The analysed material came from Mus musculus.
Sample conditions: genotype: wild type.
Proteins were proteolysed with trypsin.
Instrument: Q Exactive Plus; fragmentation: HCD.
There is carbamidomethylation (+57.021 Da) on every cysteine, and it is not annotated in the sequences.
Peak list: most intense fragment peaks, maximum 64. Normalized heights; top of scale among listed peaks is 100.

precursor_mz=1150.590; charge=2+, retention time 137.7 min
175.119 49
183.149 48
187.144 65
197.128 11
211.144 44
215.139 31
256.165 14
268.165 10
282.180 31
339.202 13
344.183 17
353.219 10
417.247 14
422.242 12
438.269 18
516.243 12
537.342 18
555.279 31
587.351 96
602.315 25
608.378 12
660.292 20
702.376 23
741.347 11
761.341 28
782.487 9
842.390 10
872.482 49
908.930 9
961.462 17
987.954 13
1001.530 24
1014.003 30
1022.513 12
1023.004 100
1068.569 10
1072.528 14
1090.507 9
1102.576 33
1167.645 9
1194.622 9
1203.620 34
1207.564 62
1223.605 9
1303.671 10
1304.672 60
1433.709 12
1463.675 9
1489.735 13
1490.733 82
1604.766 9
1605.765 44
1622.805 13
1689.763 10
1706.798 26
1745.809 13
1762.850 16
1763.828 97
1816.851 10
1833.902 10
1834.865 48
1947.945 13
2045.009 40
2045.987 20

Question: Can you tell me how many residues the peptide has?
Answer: Peptide length = 23 residues.

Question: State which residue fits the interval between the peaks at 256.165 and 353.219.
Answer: Between the peaks lies a gap of 97.054, matching proline (P), for which the residue mass is 97.053.

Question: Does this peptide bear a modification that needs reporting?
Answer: Yes, the peptide carries deamidation on Q15.

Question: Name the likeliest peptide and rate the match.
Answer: GVVPLAGTDGETTTQ(+0.98)GLDGLLER
Confidence: firm
Alternative assignments: nothing close

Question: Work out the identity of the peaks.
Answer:
y1	175.119
int PL-CO	183.149
int VP	197.128
int PL	211.144
b3	256.165
int PLA	282.180
int PLAG	339.202
b4	353.219
y3	417.247
b6	537.342
int PLAGTD	555.279
y5	587.351
y11^2	602.315
y6	702.376
y8	872.482
y18-H2O^2	908.930
y9	1001.530
y20-H2O^2	1014.003
y20^2	1023.004
y21^2	1072.528
y10	1102.576
y11	1203.620
y12	1304.672
y13	1433.709
y14	1490.733
y15	1605.765
y16-NH3	1689.763
y16	1706.798
y17-H2O	1745.809
y17	1763.828
y18-H2O	1816.851
y18	1834.865
y19	1947.945
y20	2045.009

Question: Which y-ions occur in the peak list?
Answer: y1, y3, y5, y6, y8, y9, y10, y11, y12, y13, y14, y15, y16, y17, y18, y19, y20 and y21.

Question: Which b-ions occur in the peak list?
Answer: b3, b4 and b6.